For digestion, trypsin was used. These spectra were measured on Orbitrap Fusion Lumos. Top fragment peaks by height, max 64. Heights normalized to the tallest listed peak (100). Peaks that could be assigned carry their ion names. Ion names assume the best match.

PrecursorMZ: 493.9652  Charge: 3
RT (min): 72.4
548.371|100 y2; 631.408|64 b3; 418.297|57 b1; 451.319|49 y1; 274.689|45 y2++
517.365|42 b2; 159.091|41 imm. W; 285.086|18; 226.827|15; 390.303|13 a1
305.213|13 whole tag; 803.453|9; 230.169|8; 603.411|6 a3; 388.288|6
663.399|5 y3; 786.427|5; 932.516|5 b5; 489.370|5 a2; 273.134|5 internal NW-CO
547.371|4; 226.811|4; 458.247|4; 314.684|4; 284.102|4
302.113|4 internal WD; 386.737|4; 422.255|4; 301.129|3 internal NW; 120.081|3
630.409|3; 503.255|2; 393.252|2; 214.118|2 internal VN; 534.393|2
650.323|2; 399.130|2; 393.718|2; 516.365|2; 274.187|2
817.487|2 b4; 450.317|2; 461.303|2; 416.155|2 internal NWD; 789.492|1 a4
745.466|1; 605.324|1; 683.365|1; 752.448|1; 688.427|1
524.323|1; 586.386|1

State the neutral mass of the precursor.
With 1.00728 as the proton mass, (m/z − 1.00728) × 3 = 1478.874 Da.

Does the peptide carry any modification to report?
Yes, modified as follows: a TMTpro tag on the N-terminus and a TMTpro tag on K7.

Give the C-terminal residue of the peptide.
Lysine, i.e. K.

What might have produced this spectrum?
[TMTpro]-LVNWDPK[TMTpro] [near certain, 98%]

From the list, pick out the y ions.
y1, y2 and y3.

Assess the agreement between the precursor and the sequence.
Using the theoretical m/z of 493.9654, one obtains an error of -0.3 ppm.